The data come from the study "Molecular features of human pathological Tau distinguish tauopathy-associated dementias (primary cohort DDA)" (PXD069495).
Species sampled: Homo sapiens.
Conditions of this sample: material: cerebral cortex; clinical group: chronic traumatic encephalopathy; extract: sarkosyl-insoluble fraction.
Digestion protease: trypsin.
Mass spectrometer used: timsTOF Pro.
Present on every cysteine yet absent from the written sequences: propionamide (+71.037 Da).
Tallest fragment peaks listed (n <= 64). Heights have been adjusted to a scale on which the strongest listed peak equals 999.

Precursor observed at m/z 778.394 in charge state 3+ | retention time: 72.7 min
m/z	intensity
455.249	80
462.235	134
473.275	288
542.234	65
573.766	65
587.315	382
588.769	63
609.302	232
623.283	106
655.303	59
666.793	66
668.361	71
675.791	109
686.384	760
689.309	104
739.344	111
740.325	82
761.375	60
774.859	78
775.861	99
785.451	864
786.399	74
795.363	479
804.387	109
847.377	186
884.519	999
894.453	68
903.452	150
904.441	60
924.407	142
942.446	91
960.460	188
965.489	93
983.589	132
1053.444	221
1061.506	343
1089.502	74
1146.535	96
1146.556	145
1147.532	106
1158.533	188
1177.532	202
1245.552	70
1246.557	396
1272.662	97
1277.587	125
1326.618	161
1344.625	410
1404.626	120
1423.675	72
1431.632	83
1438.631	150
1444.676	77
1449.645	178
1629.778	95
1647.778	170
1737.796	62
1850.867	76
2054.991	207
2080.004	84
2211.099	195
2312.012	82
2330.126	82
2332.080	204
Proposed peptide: GHFEAFGTLTDCVVVVNPQTK (0.99)
Modifications: only the fixed ones
Chemical formula: C104H161N27O32S
Theoretical neutral mass: 2332.1522 Da
Bonds covered: 12 of 20
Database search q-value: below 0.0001
Protein match: Heterogeneous nuclear ribonucleoprotein A0 (HNRNPA0, Q13151)
Protein positions: 25-45
Residues the ladder does not order: G1-A5, G7-T8, P18-K21
Assignments:
| m/z | ion |
|---|---|
| 473.275 | y4 |
| 542.234 | b5 |
| 587.315 | y5 |
| 588.769 | b11++ |
| 666.793 | b12-H2O++ |
| 675.791 | b12++ |
| 686.384 | y6 |
| 689.309 | b6 |
| 774.859 | b14++ |
| 785.451 | y7 |
| 847.377 | b8 |
| 884.519 | y8 |
| 942.446 | b9-H2O |
| 960.460 | b9 |
| 983.589 | y9 |
| 1061.506 | b10 |
| 1272.662 | y11 |
| 1431.632 | b13-H2O |
| 1449.645 | b13 |
| 1629.778 | b15-H2O |
| 1647.778 | b15 |